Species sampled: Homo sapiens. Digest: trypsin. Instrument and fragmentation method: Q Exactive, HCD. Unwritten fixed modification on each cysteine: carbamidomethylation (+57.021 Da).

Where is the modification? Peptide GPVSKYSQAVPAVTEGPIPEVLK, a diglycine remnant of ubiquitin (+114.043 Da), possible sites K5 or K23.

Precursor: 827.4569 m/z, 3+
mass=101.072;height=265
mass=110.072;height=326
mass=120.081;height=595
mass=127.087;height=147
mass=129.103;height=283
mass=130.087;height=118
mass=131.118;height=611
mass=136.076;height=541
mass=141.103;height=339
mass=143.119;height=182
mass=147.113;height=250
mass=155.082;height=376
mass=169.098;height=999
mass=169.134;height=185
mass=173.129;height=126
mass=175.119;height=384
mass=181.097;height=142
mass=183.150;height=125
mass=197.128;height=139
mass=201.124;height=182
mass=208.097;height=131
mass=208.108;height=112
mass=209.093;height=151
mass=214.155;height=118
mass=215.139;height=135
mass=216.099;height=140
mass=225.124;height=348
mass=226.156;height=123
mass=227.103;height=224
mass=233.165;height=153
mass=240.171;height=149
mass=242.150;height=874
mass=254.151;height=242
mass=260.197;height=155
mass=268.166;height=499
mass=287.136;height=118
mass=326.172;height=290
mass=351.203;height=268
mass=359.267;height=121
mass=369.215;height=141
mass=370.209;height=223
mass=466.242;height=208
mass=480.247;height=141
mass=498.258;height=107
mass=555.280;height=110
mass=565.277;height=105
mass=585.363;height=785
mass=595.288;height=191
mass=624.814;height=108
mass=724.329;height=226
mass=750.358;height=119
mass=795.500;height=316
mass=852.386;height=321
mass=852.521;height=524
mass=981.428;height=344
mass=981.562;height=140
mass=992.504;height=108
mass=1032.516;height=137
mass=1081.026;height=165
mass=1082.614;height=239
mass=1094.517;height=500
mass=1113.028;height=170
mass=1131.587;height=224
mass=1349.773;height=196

Modification site K5, peptide GPVSK[+114.0429]YSQAVPAVTEGPIPEVLK. The site that agrees with y5 at 585.363, y7 at 795.500 and y8 at 852.521 is K5 and not K23.

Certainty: almost certain
Matched peaks:
101.072 → imm(Q)
127.087 → a2
129.103 → y1-H2O
130.087 → y1-NH3
136.076 → imm(Y)
147.113 → y1
155.082 → b2
226.156 → a3
254.151 → b3
260.197 → y2
268.166 → internal AVP
287.136 → internal SQA
326.172 → internal PEV
359.267 → y3
369.215 → internal PAVT
498.258 → internal PAVTE
555.280 → internal PAVTEG
585.363 → y5
795.500 → y7
852.521 → y8
981.562 → y9
1032.516 → b9
1082.614 → y10
1131.587 → b10
1349.773 → y13
Likely also present: LQQLFNHTM[+15.9949]FILEQEEYQR, charge 3, m/z 828.41; its peaks: y1 175.119, b2 242.150, b3 370.209, y3 466.242, y4 595.288, y5 724.329, y6 852.386, y7 981.428, y8 1094.517